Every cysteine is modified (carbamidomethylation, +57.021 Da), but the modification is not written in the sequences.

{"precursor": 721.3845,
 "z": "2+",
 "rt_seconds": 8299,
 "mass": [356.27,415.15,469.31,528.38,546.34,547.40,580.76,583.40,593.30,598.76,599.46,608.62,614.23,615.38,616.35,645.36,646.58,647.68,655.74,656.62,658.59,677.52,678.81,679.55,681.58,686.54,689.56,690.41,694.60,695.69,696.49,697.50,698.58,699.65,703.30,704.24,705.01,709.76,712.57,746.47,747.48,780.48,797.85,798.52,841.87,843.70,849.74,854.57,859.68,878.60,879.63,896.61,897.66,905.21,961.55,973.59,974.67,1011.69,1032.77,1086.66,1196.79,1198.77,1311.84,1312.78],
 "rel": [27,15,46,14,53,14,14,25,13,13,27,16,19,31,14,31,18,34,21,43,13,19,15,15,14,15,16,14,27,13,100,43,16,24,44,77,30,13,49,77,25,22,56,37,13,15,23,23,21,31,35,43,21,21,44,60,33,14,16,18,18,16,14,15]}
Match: NQIINLTVDNANI
Assignment confidence: secure, 99%
PTMs: none
Calculated mass: 1440.7573 Da
Matched intensity: 45%
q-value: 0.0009
Cleavage: one end was not made by the enzyme
Order taken from the database: N1-I3, N10-A11, N12-I13
Peak assignments: 356.27 b3 | 469.31 b4 | 546.34 y5 | 547.40 y5 isotope | 583.40 b5 | 645.36 y6 | 679.55 b6-NH3 | 696.49 b6 | 697.50 b6 isotope | 712.57 p-H2O^2+ | 746.47 y7 | 747.48 y7 isotope | 780.48 b7-NH3 | 859.68 y8 | 878.60 b8-H2O | 896.61 b8 | 897.66 b8 isotope | 973.59 y9 | 974.67 y9 isotope | 1011.69 b9 | 1086.66 y10 | 1196.79 b11

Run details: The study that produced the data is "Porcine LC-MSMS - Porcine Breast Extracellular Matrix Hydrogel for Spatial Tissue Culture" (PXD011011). Biological source: Sus scrofa domesticus. Proteomic characterisation of the extracellular matrix extracted from decellularised porcine breast fatty tissue, used to make hydrogels and porous scaffolds for spatial culture of human breast cells. Decellularisation with detergents (conventional method versus a modified method) was followed by protein extraction with a urea/thiourea gradient and LC-MS/MS identification. Recorded for this sample: material: decellularized breast fatty tissue extracellular matrix. Enzyme used for proteolysis: trypsin. MS used: LTQ Orbitrap Elite. Fragments were measured at unit resolution, so match them within 0.5 m/z.